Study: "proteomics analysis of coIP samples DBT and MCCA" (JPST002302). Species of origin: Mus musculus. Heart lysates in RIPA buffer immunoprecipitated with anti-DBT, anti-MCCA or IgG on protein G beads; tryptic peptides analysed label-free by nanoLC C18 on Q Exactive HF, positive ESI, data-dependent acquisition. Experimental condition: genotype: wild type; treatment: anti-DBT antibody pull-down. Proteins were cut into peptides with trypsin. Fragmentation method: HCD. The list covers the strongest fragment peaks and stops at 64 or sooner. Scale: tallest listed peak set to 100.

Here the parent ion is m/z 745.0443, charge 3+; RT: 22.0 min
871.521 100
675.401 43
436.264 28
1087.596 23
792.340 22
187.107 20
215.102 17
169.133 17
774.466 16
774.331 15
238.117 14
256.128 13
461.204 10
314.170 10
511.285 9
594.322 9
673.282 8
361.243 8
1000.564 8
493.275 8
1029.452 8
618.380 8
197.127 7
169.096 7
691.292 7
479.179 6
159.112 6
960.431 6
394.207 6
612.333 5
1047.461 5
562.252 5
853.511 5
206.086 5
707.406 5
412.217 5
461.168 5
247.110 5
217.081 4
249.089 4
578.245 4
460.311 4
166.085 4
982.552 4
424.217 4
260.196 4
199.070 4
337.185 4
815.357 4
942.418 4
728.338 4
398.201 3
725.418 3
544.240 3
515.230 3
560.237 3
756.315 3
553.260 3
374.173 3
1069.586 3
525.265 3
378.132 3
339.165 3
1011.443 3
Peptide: DVVM(+15.99)TQ(+0.98)TPASVSEPVGGTVTIK
Posterior probability: 99%
Modifications: oxidation on M4 and deamidation on Q6; Elemental formula: C95H161N23O36S; Calculated mass: 2232.1195 Da; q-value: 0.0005; Precursor neutral mass: 2232.111 Da; Order not fixed by the main ion series: D1-V2, P8-A9, G17-T18, I21-K22
Fragment ions: {"internal-PA": 169.096, "internal-PV-CO": 169.133, "a2": 187.107, "internal-PV": 197.127, "internal-SE-H2O": 199.070, "b2": 215.102, "internal-SE": 217.081, "internal-PAS-H2O": 238.117, "internal-VM(+15.99)": 247.110, "internal-M(+15.99)T": 249.089, "internal-PAS": 256.128, "y2": 260.196, "b3": 314.170, "y3": 361.243, "internal-M(+15.99)TQ(+0.98)": 378.132, "internal-PVGGT": 412.217, "y9 2+": 436.264, "y4": 460.311, "b4": 461.204, "internal-M(+15.99)TQ(+0.98)T": 479.179, "internal-PVGGTV": 511.285, "b5-H2O": 544.240, "b5": 562.252, "y6": 618.380, "b6-H2O": 673.282, "y7": 675.401, "b6": 691.292, "b7-CH4SO": 728.338, "b7-H2O": 774.331, "y8": 774.466, "b7": 792.340, "y9-H2O": 853.511, "y9": 871.521, "b9-H2O": 942.418, "b9": 960.431, "y10-H2O": 982.552, "y10": 1000.564, "b10-H2O": 1029.452, "b10": 1047.461, "y11-H2O": 1069.586, "y11": 1087.596}